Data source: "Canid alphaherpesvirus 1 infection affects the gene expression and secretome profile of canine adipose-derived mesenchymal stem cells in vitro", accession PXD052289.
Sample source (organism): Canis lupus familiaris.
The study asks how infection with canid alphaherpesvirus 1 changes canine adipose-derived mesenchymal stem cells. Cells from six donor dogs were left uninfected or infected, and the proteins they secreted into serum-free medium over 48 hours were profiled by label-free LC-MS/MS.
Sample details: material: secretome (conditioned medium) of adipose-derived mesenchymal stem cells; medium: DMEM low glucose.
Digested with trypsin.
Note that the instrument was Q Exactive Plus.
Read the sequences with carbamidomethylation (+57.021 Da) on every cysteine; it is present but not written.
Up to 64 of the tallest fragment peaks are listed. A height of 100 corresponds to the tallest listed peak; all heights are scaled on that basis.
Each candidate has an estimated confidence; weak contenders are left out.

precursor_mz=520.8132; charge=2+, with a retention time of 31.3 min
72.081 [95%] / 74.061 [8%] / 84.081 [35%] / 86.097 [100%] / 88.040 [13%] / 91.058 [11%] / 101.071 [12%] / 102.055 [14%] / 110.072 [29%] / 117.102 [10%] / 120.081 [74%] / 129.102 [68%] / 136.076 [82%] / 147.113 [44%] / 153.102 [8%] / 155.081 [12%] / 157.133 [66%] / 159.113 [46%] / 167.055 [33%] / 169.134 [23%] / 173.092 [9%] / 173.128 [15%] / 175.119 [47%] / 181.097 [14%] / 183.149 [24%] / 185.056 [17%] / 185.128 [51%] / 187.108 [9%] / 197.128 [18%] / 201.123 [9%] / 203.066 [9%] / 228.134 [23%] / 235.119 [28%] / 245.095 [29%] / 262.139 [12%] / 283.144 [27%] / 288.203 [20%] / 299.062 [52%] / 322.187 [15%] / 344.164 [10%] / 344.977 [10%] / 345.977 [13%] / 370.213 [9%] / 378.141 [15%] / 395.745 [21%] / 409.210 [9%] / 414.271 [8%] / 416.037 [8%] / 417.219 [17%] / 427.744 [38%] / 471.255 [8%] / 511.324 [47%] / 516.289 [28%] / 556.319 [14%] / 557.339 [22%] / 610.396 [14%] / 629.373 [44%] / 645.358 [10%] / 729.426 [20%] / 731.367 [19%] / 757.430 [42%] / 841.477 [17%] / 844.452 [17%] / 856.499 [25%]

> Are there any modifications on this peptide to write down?
No.

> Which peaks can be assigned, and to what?
72.081: Imm-V | 86.097: Imm-L/I | 101.071: Imm-Q | 157.133: a2 | 175.119: y1 | 185.128: b2 | 417.219: y3 | 516.289: y4 | 629.373: y5 | 757.430: y6 | 856.499: y7

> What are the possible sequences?
AIVQLVNQR
How sure: 99%

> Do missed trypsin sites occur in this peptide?
It has none.